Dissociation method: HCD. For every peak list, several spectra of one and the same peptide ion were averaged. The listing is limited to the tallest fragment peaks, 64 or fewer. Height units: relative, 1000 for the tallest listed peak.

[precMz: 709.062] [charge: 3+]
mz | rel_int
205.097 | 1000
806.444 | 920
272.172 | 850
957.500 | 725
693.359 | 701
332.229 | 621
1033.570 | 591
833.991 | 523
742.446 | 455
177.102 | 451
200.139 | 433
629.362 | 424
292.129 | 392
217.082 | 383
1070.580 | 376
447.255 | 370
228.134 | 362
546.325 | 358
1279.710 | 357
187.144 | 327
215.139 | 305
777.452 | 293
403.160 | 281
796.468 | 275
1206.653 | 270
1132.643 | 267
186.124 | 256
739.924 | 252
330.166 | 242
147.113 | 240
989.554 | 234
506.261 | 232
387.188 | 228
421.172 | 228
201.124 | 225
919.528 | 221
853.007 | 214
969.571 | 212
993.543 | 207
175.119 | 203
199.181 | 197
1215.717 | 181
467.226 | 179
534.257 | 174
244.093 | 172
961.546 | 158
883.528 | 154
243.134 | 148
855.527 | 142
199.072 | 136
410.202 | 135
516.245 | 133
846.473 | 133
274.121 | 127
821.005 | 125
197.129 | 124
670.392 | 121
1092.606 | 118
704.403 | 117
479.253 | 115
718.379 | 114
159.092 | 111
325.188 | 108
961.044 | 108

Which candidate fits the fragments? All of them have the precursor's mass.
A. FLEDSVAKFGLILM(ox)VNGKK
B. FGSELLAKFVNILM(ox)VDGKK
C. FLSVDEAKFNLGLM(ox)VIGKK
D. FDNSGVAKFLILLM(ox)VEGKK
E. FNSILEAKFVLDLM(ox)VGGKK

The peptide is FGSELLAKFVNILM(ox)VDGKK (B). Totals of matched b and y ions: 3 for A, 25 for B, 4 for C, 4 for D and 3 for E.

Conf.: high, 99%
Peak identities: 147.11 y1 | 332.23 y3 | 447.26 y4 | 546.33 y5 | 693.36 y6 | 806.44 y7 | 919.53 y8 | 1033.57 y9 | 1132.64 y10 | 1279.71 y11 | 704.40 y12 2+ | 739.92 y13 2+ | 796.47 y14 2+ | 853.01 y15 2+ | 961.04 y17 2+ | 989.55 y18 2+ | 205.10 b2 | 292.13 b3 | 421.17 b4 | 534.26 b5 | 718.38 b7 | 846.47 b8 | 993.54 b9 | 1092.61 b10 | 1206.65 b11 | 629.36 y6-CH4SO | 742.45 y7-CH4SO | 855.53 y8-CH4SO | 969.57 y9-CH4SO | 1215.72 y11-CH4SO | 821.01 y15-CH4SO 2+ | 274.12 b3-H2O | 403.16 b4-H2O | 516.25 b5-H2O | 177.10 a2 | 506.26 a5 | 186.12 internal GK | 199.07 internal SE-H2O | 200.14 internal AK | 215.14 internal EL-CO | 217.08 internal SE | 228.13 internal NI | 243.13 internal EL | 330.17 internal SEL | 387.19 internal GSEL | 961.55 y17 2+ 13C